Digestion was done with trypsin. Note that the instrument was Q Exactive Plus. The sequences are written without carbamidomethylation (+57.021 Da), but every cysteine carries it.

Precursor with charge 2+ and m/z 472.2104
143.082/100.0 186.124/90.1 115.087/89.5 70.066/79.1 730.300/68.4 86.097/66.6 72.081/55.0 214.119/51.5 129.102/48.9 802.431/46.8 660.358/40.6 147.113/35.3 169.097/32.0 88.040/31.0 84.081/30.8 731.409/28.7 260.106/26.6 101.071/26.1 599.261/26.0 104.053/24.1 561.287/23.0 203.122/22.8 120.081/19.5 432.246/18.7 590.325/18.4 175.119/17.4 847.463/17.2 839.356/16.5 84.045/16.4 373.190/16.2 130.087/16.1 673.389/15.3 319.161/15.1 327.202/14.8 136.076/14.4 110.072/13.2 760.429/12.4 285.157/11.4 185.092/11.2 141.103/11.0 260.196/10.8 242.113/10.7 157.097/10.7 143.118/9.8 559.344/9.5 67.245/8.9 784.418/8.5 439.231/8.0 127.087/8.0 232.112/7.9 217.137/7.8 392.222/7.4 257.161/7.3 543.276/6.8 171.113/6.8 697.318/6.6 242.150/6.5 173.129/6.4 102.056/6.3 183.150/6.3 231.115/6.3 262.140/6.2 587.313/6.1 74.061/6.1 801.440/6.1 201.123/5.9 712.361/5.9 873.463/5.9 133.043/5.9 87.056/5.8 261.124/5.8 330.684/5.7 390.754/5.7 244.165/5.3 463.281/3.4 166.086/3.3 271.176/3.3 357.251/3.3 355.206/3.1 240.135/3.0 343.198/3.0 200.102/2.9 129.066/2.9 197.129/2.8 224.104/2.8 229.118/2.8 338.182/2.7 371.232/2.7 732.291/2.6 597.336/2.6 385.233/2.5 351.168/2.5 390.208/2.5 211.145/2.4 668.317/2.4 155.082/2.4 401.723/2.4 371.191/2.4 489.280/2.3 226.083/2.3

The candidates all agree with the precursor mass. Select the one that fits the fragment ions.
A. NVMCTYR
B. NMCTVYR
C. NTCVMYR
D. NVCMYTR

It is A, NVMCTYR.

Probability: 98%
Fragment annotation: immonium V (72.081), immonium T (74.061), a1 (87.056), immonium M (104.053), immonium C(cam) (133.043), immonium Y (136.076), y1 (175.119), a2 (186.124), b2 (214.119), y2 (338.182), y3 (439.231), y4 (599.261), y5 (730.300)
Probably co-isolated: AAAAVELGDK, charge 2, m/z 472.76; its peaks: b2 (143.082), y1 (147.113), y2 (262.140), b4 (285.157), y3 (319.161), y4 (432.246), y5 (561.287), y6 (660.358), y8 (802.431), y9 (873.463)